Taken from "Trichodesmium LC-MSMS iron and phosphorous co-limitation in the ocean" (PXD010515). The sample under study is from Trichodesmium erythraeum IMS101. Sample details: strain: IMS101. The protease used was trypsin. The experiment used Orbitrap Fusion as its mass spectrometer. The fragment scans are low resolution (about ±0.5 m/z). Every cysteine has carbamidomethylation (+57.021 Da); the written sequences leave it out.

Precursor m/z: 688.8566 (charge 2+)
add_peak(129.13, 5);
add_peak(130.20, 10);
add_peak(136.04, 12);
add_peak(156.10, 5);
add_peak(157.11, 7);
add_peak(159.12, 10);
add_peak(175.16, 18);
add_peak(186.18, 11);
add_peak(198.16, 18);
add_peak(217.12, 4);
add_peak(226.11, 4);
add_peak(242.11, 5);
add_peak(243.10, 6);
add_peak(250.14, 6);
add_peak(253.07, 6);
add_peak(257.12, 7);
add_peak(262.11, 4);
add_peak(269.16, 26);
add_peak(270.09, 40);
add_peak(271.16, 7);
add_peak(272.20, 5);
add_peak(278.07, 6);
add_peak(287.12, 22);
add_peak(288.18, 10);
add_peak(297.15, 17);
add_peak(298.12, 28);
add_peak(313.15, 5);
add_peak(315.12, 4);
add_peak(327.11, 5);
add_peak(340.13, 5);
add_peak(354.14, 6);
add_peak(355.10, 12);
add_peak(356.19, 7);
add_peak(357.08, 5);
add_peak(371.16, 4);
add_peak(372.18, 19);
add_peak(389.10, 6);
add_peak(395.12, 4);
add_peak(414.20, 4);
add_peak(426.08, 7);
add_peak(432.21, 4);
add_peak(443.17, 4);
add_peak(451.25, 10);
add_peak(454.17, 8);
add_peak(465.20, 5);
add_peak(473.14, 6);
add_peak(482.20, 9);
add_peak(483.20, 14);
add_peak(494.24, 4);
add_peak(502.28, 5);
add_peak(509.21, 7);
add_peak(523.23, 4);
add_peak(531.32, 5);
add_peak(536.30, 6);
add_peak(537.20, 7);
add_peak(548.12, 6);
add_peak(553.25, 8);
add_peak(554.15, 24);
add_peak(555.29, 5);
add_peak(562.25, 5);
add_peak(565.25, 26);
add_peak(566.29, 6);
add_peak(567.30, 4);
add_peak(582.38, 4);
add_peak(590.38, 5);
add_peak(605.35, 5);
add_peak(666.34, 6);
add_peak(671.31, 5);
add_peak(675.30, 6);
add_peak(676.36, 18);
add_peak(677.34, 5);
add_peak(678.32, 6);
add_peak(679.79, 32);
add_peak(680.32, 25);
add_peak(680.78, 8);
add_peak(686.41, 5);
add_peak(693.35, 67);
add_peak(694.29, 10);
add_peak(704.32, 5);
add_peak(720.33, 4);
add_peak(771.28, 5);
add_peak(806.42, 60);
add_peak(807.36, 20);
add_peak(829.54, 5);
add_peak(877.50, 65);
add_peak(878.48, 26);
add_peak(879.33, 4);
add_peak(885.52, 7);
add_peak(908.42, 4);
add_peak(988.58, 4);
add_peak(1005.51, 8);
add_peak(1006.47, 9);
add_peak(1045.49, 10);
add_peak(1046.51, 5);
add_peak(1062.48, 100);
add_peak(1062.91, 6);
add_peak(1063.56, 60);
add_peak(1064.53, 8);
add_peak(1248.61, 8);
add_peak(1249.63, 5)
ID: QWGQAIQNYLR - near certain
Chemical formula: C62H93N19O17
Calculated mass: 1375.6997 Da
Error: -0.8 ppm
Matched intensity: 63%
Bonds covered: 10 of 10
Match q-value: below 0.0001
From protein: Glycosyl transferase, family 2 (Tery_2707, Q111C8)
Taxon: Trichodesmium erythraeum
Explained peaks:
1062.48	y9+
693.35	y5+
877.50	y7+
806.42	y6+
270.09	y2-H2O+
679.79	prec-H2O++
298.12	b2-NH3+
565.25	y4+
878.48	y7+ M+1
554.15	b5-NH3+
287.12	a2+
807.36	y6+ M+1
372.18	b3+
175.16	y1+
676.36	y5-NH3+
297.15	b2-H2O+
483.20	b4-NH3+
136.04	imm. Y
355.10	b3-NH3+
159.12	imm. W
288.18	y2+
451.25	y3+
694.29	y5+ M+1
1045.49	y9-NH3+
482.20	b4-H2O+
1248.61	y10+
1005.51	y8+
553.25	b5-H2O+
157.11	y1-H2O+
354.14	b3-H2O+
666.34	b6-H2O+
675.30	y5-H2O+
566.29	y4+ M+1
1046.51	y9-NH3+ M+1
1249.63	y10+ M+1
555.29	b5-NH3+ M+1
677.34	y5-NH3+ M+1
988.58	y8-NH3+
908.42	b8-H2O+
315.12	b2+